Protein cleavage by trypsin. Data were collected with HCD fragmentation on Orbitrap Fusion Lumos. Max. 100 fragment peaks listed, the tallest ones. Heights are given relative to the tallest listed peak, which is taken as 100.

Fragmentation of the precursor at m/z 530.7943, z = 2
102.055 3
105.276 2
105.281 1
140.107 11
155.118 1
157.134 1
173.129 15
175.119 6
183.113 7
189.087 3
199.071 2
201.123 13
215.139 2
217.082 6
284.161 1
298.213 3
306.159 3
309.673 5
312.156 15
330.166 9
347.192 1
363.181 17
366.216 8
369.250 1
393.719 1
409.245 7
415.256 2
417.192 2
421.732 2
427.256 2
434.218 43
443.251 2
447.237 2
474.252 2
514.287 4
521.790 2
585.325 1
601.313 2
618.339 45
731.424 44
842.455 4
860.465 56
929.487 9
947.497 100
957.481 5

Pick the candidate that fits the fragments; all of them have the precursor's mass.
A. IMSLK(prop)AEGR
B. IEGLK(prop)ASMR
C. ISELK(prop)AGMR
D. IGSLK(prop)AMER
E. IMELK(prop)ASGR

Best fit: C

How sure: 0.90
Interpreted peaks: immonium E at 102.055, a2 at 173.129, y1 at 175.119, b2-H2O at 183.113, internal-SE-CO at 189.087, internal-SE-H2O at 199.071, b2 at 201.123, internal-SE at 217.082, internal-LK(prop) at 298.213, y2 at 306.159, y5++ at 309.673, b3-H2O at 312.156, b3 at 330.166, y3 at 363.181, y6++ at 366.216, internal-LK(prop)A at 369.250, internal-ELK(prop)-H2O at 409.245, a4 at 415.256, y4-NH3 at 417.192, y7-H2O++ at 421.732, internal-ELK(prop) at 427.256, y4 at 434.218, b4 at 443.251, y8++ at 474.252, internal-SELK(prop) at 514.287, precursor-H2O++ at 521.790, y5-NH3 at 601.313, y5 at 618.339, y6 at 731.424, y7-H2O at 842.455, y7 at 860.465, y8-H2O at 929.487, y8 at 947.497